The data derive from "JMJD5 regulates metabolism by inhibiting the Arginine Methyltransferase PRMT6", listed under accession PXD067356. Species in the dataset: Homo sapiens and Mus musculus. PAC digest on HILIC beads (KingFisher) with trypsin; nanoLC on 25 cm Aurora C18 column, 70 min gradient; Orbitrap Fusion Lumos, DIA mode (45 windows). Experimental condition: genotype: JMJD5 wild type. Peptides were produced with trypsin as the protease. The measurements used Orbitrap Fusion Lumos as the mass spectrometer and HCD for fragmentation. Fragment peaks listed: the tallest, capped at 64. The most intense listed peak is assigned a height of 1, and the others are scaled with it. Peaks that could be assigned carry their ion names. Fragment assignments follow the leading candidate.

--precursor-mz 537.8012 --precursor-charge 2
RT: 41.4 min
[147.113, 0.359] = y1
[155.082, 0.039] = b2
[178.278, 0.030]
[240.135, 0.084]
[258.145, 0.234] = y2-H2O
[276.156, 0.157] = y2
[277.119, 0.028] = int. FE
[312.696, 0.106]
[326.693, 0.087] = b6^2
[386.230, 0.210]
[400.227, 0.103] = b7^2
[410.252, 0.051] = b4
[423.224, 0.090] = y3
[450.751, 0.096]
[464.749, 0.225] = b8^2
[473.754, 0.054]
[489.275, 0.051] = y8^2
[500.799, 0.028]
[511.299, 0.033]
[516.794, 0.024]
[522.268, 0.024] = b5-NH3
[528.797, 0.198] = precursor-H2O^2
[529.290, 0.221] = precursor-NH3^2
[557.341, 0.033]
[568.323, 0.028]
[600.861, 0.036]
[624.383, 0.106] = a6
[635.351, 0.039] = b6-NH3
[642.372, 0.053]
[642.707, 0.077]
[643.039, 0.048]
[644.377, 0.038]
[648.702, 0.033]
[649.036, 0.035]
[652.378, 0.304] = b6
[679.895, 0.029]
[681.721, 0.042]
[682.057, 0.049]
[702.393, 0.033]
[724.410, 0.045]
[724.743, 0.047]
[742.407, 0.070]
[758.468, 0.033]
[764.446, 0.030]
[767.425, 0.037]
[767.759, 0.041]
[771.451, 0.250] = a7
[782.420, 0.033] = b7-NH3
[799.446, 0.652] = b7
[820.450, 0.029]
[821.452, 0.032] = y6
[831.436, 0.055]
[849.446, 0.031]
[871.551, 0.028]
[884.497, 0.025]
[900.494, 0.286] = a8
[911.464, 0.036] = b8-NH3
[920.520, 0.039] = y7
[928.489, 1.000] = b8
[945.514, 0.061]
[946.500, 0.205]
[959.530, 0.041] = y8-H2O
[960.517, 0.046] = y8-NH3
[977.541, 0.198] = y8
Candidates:
* PGVRELFEK, probability 0.99
Formula: C49H79N13O14; Monoisotopic mass: 1073.5869 Da; Explained intensity: 72%; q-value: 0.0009; Observed mass: 1073.588 Da